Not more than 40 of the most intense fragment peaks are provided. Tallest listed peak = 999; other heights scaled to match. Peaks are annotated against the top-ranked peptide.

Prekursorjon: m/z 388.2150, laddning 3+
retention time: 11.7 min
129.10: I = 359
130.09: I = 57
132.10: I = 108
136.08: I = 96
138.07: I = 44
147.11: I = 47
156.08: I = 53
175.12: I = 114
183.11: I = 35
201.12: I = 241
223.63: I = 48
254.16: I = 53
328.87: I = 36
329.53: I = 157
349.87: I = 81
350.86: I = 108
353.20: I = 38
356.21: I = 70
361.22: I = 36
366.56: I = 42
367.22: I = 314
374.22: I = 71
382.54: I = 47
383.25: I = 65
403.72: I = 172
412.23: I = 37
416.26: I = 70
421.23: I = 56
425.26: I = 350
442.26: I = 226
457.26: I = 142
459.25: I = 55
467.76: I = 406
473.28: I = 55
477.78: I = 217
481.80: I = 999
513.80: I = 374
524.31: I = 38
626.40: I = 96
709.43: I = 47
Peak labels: y1 +R = 175.12, y6(2+) = 403.72, y7(2+) +K = 467.76, y8(2+) +L = 524.31, y8(3+) = 349.87, b7(2+) = 459.25, a2 = 201.12
Peptide: DLKQREFAR - 99%
Chemical formula: C50H83N17O15 | Monoisotopic mass: 1161.6255 Da | Precursor mass error: -2.0 ppm | Explained intensity: 20% | Protein's organism: Homo sapiens | Observed mass: 1161.623 Da

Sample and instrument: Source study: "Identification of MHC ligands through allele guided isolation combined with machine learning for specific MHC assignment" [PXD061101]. Source organism: Homo sapiens. Recorded for this sample: strain: LP-1; material: cell line MHC class I immunopeptides; extract: 20% acetonitrile C18 elution. The peptides were not produced by a protease digestion step. Instrument = Q Exactive; fragmentation = HCD.